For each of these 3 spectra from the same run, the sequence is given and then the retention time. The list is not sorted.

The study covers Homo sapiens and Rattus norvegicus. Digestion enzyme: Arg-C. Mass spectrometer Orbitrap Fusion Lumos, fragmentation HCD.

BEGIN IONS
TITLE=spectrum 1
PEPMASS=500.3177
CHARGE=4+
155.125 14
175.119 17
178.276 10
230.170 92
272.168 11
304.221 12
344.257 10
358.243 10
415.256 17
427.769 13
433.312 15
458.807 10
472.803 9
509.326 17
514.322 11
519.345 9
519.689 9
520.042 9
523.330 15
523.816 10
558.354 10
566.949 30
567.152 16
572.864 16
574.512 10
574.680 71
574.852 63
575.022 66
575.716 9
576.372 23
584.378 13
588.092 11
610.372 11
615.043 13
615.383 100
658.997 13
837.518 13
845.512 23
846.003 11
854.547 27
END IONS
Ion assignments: 175.119 y1; 272.168 y2; 854.547 y5; 427.769 y5 2+; 358.243 b2 2+; 472.803 b4 2+; 523.330 b5 2+; 572.864 b6 2+; 576.372 b9 3+; 837.518 y5-NH3; 514.322 b5-H2O 2+; 230.170 tag ion
Candidate peptides: {"[+229.1629]-K[+229.1629]QQTTVPQK[+229.1629]PR": "very strong"}
RT: 18.8 min

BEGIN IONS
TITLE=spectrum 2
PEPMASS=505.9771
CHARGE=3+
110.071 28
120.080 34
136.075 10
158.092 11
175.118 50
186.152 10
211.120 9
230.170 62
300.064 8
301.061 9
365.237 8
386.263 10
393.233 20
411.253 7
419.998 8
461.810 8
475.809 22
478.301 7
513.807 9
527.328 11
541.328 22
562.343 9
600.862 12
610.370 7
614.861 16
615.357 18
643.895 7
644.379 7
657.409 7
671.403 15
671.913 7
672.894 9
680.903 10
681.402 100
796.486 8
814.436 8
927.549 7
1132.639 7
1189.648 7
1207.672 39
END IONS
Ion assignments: 175.118 y1; 562.343 y7 2+; 393.233 b1; 475.809 b4 2+; 541.328 b5 2+; 614.861 b6 2+; 671.403 b7 2+; 158.092 y1-NH3; 365.237 a1; 120.080 immonium F; 136.075 immonium Y; 230.170 tag ion; 615.357 b6 2+ isotope
Candidate peptides: {"[+229.1629]-YISK[+229.1629]MFLR": "strong"}
RT: 64.6 min

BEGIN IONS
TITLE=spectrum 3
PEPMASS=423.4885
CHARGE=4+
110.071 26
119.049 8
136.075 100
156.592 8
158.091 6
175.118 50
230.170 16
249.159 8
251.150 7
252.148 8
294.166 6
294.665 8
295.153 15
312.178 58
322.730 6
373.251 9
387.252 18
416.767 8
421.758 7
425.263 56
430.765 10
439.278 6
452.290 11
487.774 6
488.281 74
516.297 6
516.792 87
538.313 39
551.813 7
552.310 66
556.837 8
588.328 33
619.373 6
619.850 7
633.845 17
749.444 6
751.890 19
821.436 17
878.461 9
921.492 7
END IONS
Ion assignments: 175.118 y1; 312.178 y2; 156.592 y2 2+; 425.263 y3; 588.328 y4; 294.665 y4 2+; 322.730 b2 2+; 387.252 b3 2+; 430.765 b4 2+; 488.281 b5 2+; 516.792 b6 2+; 552.310 b7 2+; 633.845 b8 2+; 158.091 y1-NH3; 294.166 y2-H2O; 295.153 y2-NH3; 421.758 b4-H2O 2+; 251.150 internal-IH; 110.071 immonium H; 136.075 immonium Y; 230.170 tag ion
Candidate peptides: {"[+229.1629]-K[+229.1629]GESDGAYIHR": "very strong"}
RT: 14.6 min